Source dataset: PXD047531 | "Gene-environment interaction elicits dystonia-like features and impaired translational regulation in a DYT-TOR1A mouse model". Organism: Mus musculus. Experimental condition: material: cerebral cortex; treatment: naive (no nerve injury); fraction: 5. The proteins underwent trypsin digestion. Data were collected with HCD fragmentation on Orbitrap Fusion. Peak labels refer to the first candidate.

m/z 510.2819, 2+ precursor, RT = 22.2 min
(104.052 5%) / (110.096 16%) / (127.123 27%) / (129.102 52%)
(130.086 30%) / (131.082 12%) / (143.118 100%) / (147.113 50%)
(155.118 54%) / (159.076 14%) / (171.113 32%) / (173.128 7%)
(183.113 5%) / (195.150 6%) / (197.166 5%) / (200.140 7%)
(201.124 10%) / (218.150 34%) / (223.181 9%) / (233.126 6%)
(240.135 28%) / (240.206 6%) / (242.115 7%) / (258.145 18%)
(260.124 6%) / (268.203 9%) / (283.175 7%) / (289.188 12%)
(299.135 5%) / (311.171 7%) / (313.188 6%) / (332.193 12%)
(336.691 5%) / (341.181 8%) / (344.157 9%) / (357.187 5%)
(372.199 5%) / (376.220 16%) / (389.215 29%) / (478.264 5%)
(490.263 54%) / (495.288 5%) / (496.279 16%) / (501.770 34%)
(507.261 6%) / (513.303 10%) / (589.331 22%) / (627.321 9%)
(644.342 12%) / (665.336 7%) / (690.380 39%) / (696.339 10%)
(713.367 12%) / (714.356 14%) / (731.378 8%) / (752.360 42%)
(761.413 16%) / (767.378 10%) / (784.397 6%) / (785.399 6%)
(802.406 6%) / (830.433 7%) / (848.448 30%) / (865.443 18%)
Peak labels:
  147.113 y(1)
  218.150 y(2)
  289.188 y(3)
  376.220 y(4)
  507.261 y(5)
  665.336 y(7)
  752.360 y(8)
  865.443 y(9)
  155.118 b(1)
  268.203 b(2)
  513.303 b(5)
  644.342 b(6)
  731.378 b(7)
  802.406 b(8)
  129.102 y(1)-18
  130.086 y(1)-17
  200.140 y(2)-18
  201.124 y(2)-17
  495.288 b(5)-18
  496.279 b(5)-17
  627.321 b(6)-17
  713.367 b(7)-18
  714.356 b(7)-17
  357.187 b(7)-18^2+
  784.397 b(8)-18
  127.123 a(1)
  240.206 a(2)
  501.770 precursor-17^2+
  131.082 internal-SA-28
  159.076 internal-SA
  104.052 immonium M
  785.399 b(8)-18 iso1
Candidate sequences: {"(+26)-KLSSAMSAAK": "90%"}
Mods: an acetaldehyde adduct on the N-terminus; Calculated mass: 1018.5481 Da; Precursor error: +1.1 ppm; Explained intensity: 51%; Bond coverage: 8 of 9; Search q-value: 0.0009; Species: Mus musculus; Measured neutral mass: 1018.549 Da; Order not shown by the fragments: S4-A5